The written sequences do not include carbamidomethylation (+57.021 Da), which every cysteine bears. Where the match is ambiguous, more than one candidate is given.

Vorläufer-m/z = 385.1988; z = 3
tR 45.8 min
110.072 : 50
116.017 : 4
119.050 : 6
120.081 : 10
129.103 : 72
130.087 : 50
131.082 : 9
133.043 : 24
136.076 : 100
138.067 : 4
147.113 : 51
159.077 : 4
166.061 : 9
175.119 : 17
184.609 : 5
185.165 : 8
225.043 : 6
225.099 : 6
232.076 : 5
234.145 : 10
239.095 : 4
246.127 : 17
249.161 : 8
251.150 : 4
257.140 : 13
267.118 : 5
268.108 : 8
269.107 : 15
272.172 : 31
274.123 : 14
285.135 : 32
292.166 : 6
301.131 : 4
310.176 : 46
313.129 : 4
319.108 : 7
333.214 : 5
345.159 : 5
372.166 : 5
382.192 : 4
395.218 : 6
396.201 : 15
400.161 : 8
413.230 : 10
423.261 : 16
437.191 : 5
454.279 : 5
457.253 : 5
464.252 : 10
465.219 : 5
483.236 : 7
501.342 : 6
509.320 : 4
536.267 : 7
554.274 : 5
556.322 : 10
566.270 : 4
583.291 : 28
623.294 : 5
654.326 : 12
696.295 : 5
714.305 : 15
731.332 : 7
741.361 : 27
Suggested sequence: KFHSACLYK, very strong
Modifications: only the fixed ones
Formula: C53H80N14O13S
Calculated mass: 1152.5750 Da
Explained intensity: 74%
Backbone bonds with an ion: 6 of 8
Protein: E3 ubiquitin-protein ligase listerin (LTN1, O94822)
Residues: 1740-1748
Species: Homo sapiens
Residues whose order the peaks leave open: K1-H3
Fragment assignments:
mz,ion
110.072,immonium H
120.081,immonium F
129.103,y1-H2O
130.087,y1-NH3
131.082,int SA-CO
133.043,immonium C(cam)
136.076,immonium Y
147.113,y1
159.077,int SA
225.099,int HS
232.076,int AC
246.127,int CL-CO
257.140,int FH-CO
274.123,int CL
285.135,int FH
292.166,y2-H2O
310.176,y2
319.108,int SAC
345.159,int ACL
372.166,int FHS
395.218,b3-H2O
396.201,b3-NH3
413.230,b3
423.261,y3
483.236,b4-NH3
554.274,b5-NH3
566.270,y4-NH3
583.291,y4
654.326,y5
714.305,b6-NH3
731.332,b6
741.361,y6

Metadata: The analysed material came from Homo sapiens. The peptides result from digestion with trypsin. Fragmentation technique: HCD.